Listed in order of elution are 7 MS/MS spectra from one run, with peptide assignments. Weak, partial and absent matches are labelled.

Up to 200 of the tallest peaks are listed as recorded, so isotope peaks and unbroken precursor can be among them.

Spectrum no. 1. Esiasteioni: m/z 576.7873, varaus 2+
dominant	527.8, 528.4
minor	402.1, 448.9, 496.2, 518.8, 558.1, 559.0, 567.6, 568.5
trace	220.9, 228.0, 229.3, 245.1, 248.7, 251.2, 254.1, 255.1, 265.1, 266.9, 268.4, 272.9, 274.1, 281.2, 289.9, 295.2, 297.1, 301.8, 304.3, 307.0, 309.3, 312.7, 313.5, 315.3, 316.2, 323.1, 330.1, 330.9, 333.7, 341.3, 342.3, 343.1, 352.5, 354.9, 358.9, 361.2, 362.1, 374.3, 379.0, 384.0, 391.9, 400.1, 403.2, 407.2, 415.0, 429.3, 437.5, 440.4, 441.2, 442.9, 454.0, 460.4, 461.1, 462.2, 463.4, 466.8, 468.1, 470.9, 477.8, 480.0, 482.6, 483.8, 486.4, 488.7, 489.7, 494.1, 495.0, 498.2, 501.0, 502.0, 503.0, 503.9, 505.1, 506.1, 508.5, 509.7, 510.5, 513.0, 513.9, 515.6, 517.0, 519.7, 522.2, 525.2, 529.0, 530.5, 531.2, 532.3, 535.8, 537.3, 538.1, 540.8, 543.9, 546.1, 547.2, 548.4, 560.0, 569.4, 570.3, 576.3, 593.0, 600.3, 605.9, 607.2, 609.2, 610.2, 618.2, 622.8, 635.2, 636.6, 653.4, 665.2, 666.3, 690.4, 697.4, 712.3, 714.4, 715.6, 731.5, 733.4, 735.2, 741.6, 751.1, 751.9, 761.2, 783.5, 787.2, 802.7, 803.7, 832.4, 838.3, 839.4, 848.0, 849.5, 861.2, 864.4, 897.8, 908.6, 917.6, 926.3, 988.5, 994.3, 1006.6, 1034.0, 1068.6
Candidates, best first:
- SALS[Phospho]PSKSPAK | 80%
- S[Phospho]ALSPSKSPAK | 15%
Too few site-determining ions to place the modification firmly.
What each peak is for the first candidate:
y3: 315.3
y4: 402.1
y4 M+1: 403.2
y9-H3PO4²⁺: 448.9
b6-H3PO4: 525.2
precursor-H3PO4²⁺: 527.8
y5: 530.5
precursor-H2O²⁺: 567.6
y7: 714.4
y7 M+1: 715.6
b8: 838.3
b8 M+1: 839.4

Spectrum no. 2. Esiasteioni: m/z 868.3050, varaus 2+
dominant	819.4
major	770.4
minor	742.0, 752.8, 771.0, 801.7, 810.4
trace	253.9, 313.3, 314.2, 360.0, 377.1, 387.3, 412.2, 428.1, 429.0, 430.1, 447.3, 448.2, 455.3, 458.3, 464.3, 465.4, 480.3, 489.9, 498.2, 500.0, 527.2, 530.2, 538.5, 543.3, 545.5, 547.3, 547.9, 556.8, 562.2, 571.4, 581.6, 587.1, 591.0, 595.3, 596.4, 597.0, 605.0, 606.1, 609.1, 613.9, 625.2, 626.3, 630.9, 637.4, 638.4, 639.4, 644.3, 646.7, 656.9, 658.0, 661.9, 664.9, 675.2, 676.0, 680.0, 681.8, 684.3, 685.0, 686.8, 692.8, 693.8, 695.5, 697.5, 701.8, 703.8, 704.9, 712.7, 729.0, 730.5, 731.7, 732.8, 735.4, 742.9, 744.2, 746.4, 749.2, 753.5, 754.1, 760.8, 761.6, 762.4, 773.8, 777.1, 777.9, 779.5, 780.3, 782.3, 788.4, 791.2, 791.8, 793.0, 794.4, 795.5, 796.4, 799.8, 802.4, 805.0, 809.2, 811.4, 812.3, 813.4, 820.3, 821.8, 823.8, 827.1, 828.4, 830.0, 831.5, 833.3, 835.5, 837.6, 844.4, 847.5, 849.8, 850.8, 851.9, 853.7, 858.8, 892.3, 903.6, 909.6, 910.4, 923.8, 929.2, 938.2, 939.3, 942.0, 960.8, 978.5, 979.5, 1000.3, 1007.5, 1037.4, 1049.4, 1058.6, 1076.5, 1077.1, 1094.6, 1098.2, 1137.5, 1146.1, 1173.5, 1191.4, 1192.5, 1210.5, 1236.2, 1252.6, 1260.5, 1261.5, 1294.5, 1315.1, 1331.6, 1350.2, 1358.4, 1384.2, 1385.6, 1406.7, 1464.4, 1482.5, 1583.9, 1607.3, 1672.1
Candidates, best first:
- GPVPMRRDS[Phospho]DS[Phospho]EDD | 90%
What each peak is:
b10²⁺: 596.4
y11-H3PO4²⁺: 692.8
b12-H3PO4²⁺: 695.5
y11²⁺: 742.0
b13-H3PO4²⁺: 752.8
b13²⁺: 801.7
precursor-H3PO4²⁺: 819.4
b10: 1191.4
b10 M+1: 1192.5

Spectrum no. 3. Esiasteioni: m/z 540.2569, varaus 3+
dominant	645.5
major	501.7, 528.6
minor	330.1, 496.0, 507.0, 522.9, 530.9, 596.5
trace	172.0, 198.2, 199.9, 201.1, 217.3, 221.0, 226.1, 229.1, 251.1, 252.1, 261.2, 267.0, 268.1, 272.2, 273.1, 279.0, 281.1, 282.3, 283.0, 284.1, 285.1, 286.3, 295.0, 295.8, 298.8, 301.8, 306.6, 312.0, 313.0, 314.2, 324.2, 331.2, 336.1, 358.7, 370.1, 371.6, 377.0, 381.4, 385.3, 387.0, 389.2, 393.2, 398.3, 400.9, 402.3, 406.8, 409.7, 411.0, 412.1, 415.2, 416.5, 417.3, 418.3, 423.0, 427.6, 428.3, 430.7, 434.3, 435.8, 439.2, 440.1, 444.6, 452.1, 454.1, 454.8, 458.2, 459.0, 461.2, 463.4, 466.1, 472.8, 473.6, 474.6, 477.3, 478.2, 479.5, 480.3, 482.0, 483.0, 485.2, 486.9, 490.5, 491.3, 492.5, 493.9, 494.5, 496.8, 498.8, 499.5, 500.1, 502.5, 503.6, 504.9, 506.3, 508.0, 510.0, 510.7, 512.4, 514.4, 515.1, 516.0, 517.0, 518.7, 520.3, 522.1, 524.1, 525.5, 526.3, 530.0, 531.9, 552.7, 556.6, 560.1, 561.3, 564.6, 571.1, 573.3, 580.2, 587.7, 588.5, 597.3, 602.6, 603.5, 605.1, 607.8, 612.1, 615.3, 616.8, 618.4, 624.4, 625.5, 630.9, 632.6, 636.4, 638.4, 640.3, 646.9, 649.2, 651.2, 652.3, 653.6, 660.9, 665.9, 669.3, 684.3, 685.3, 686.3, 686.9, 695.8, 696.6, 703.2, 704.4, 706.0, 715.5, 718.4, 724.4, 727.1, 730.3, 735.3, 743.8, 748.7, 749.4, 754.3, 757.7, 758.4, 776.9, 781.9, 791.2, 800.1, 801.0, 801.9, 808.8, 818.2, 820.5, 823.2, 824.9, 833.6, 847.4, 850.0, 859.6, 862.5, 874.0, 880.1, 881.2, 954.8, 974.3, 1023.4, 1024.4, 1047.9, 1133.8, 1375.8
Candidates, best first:
- NGGTPAPGS[Phospho]PAESLRK | 95%
What each peak is:
y2-H2O: 285.1
b4-H2O: 312.0
b4: 330.1
y14-H2O³⁺: 477.3
y10²⁺: 561.3
y12²⁺: 645.5
y13²⁺: 695.8
y6: 703.2
y7: 800.1
y7 M+1: 801.0

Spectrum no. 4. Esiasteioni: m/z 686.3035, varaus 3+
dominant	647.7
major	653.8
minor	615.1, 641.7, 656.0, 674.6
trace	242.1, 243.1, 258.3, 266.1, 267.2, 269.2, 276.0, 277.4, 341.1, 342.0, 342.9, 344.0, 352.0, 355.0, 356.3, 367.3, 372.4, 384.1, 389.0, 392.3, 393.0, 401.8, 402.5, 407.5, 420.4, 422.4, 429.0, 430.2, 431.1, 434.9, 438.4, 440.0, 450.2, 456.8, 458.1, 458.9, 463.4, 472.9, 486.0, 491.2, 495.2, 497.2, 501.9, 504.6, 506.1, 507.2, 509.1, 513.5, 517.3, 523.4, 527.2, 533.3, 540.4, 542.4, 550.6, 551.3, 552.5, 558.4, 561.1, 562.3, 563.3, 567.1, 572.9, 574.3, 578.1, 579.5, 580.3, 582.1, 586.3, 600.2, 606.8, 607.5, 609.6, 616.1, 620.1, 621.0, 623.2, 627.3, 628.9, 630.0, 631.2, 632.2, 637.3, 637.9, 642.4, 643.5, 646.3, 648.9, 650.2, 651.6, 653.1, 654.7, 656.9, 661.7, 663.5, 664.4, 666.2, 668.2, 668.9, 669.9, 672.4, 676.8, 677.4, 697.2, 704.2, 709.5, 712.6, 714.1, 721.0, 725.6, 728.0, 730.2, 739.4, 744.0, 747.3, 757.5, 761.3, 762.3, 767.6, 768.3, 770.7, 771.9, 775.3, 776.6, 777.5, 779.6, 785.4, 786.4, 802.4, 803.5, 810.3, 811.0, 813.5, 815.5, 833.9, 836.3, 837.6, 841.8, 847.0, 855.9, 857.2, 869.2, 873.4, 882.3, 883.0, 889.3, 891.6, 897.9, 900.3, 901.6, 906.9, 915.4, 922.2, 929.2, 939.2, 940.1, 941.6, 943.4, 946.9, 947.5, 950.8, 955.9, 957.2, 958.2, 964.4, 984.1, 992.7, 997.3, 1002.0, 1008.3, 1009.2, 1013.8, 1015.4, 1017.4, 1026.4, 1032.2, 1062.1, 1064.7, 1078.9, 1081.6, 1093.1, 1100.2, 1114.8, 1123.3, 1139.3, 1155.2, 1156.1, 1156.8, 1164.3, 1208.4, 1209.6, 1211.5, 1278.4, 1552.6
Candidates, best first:
- EGNHAAS[Phospho]PLSLSS[Phospho]EKIEK | 35%
- EGNHAAS[Phospho]PLSLS[Phospho]SEKIEK | 30%
- EGNHAAS[Phospho]PLS[Phospho]LSSEKIEK | 25%
Too few site-determining ions to place the modification firmly.
What each peak is for the first candidate:
y9-H3PO4²⁺: 501.9
y9²⁺: 550.6
y11-NH3²⁺: 647.7
precursor-H3PO4³⁺: 653.8
y11²⁺: 656.0
y14²⁺: 810.3

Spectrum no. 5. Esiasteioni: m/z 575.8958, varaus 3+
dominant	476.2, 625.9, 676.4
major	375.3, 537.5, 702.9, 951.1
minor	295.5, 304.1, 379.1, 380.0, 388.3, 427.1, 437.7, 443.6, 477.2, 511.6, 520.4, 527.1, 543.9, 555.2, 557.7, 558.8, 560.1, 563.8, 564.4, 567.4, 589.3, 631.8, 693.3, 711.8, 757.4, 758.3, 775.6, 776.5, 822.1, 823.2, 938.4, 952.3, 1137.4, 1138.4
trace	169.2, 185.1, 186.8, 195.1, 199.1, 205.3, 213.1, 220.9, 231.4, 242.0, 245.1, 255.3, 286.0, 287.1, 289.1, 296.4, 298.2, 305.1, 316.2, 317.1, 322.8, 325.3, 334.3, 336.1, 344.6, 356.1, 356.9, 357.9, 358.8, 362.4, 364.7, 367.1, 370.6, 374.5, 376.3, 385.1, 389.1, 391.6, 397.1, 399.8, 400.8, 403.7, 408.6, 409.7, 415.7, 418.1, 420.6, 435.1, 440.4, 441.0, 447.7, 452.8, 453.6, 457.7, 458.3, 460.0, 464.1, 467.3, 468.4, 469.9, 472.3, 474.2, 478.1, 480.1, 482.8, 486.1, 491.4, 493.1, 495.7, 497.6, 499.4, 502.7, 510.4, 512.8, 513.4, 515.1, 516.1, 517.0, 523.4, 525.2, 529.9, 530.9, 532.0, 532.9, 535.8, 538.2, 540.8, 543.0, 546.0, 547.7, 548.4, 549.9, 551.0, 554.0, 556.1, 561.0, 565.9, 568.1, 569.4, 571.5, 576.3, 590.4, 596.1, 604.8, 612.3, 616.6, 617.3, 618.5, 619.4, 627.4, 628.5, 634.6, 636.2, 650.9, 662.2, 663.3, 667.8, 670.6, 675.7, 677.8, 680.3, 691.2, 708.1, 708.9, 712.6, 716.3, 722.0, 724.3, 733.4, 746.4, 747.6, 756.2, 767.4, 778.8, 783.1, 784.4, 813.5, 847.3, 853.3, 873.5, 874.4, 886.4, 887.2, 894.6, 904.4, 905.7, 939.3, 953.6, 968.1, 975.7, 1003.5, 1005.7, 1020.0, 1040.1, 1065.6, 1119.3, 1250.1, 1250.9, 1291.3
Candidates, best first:
- HGS[Phospho]SEDEEWLTAER | 60%
- HGSS[Phospho]EDEEWLTAER | 35%
Too few site-determining ions to place the modification firmly.
What each peak is for the first candidate:
y2: 304.1
y3: 375.3
y3 M+1: 376.3
y6²⁺: 388.3
y4 or b8²⁺: 476.2
b5-H3PO4: 480.1
b9-H3PO4²⁺: 520.4
b5-H2O or b9-H2O²⁺: 560.1
y5: 589.3
y5 M+1: 590.4
b10²⁺: 625.9
b11-H3PO4²⁺: 627.4
b11²⁺: 676.4
b6: 693.3
b12-H2O²⁺: 702.9
b12²⁺: 711.8
y6-H2O or y12-H2O²⁺: 757.4
y6: 775.6
b13²⁺: 776.5
b7: 822.1
b7 M+1: 823.2
b8-H3PO4: 853.3
b8: 951.1
b8 M+1: 952.3
b9: 1137.4
b9 M+1: 1138.4

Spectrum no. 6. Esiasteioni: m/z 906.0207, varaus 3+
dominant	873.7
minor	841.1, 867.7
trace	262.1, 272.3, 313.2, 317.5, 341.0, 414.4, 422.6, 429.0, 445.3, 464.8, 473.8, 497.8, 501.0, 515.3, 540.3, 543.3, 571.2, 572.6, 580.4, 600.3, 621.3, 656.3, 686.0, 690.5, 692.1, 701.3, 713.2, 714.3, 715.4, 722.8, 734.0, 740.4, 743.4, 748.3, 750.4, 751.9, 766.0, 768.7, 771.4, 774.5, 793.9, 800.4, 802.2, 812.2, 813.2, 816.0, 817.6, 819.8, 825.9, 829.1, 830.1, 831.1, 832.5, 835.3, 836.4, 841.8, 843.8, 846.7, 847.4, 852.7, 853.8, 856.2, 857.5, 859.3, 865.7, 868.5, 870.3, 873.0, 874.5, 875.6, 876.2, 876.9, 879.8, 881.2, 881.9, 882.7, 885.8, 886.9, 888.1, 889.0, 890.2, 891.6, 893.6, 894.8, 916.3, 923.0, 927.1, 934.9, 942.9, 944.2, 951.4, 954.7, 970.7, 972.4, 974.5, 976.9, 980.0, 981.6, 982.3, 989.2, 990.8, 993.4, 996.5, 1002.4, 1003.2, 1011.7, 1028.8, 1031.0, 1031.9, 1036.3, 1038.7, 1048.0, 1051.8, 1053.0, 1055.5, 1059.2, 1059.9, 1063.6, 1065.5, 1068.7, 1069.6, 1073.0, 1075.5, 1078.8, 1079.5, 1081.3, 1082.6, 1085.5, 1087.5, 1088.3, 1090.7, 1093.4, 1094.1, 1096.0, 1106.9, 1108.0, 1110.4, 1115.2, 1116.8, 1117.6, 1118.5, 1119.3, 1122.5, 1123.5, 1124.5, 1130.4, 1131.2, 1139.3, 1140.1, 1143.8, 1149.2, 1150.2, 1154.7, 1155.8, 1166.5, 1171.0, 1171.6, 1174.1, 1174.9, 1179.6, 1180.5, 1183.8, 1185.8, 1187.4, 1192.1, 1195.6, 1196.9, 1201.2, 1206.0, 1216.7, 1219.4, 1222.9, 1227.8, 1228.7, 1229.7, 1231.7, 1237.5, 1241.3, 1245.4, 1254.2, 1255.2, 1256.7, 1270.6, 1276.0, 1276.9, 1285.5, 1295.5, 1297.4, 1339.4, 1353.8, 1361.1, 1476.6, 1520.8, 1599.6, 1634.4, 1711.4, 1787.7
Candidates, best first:
- RDS[Phospho]C[Carbamidomethyl]GGGAFETQENWERLS[Phospho]DGGK | 40%
- RDS[Phospho]C[Carbamidomethyl]GGGAFET[Phospho]QENWERLSDGGK | 10%
- RDSC[Carbamidomethyl]GGGAFET[Phospho]QENWERLS[Phospho]DGGK | 10%
Too few site-determining ions to place the modification firmly.
What each peak is for the first candidate:
b8: 841.1
precursor-H3PO4³⁺: 873.7
b18²⁺: 1087.5
y21-H3PO4²⁺: 1174.1
b20-H3PO4²⁺: 1179.6

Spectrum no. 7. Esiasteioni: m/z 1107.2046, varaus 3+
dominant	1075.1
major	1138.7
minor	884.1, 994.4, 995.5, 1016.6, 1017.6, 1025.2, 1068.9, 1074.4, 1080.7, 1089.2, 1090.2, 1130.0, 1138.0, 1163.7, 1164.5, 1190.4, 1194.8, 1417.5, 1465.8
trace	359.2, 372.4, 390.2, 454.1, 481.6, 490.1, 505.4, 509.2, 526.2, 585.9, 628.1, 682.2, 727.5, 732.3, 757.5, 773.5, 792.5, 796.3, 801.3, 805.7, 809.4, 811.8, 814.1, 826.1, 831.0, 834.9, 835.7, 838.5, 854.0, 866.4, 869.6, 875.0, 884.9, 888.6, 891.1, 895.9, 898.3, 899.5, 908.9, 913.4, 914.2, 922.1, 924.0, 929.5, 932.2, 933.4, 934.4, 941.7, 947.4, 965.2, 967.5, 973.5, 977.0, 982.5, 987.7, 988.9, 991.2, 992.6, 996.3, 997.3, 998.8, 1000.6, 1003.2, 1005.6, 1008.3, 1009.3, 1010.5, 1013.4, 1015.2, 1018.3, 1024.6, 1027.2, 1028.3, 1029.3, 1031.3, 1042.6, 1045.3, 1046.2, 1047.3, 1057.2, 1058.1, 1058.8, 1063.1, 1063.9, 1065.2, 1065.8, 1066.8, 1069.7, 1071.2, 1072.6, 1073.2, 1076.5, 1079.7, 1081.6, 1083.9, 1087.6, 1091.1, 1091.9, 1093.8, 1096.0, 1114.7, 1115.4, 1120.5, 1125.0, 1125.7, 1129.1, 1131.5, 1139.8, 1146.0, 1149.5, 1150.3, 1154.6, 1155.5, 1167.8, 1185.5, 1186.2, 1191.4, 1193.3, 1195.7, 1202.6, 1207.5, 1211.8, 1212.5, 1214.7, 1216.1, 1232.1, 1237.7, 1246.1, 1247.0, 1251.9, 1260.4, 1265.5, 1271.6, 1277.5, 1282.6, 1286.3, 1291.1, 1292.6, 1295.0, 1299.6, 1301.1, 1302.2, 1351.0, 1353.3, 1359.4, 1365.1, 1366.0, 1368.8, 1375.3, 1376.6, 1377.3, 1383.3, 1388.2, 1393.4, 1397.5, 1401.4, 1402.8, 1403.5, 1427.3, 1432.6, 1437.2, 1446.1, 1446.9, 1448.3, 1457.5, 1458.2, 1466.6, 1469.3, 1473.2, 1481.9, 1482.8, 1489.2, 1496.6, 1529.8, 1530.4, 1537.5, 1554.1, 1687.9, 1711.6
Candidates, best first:
- MVQASSQSLLPPAQDRPRS[Phospho]PVPSAFSDQSR | 98%
What each peak is:
y3: 390.2
b8-H2O: 801.3
y15-H3PO4²⁺: 834.9
y15-H2O²⁺: 875.0
y15²⁺: 884.1
y9: 994.4
y9 M+1: 995.5
b19-H3PO4²⁺ or b29-H3PO4³⁺: 1016.6
b20-H3PO4²⁺: 1065.2
y19-H2O²⁺: 1080.7
y20-H3PO4²⁺ or y19²⁺: 1089.2
y20-H2O²⁺: 1129.1
y20²⁺: 1138.0
b21-H2O²⁺: 1154.6
b21²⁺: 1163.7
y11: 1190.4
y11 M+1: 1191.4
y21²⁺: 1194.8
b27²⁺: 1465.8

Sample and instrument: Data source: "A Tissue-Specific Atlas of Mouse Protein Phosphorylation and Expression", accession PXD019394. The sample material stems from Mus musculus. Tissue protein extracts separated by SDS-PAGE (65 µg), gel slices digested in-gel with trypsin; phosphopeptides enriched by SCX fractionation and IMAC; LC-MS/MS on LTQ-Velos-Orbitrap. Recorded for this sample: run type: fraction series; material: testis; extract: phosphopeptides, SCX-IMAC enrichment; fraction: 9. Digested with trypsin. Fragmentation type: CID. Fragment masses are of low resolution, good to about 0.5 m/z.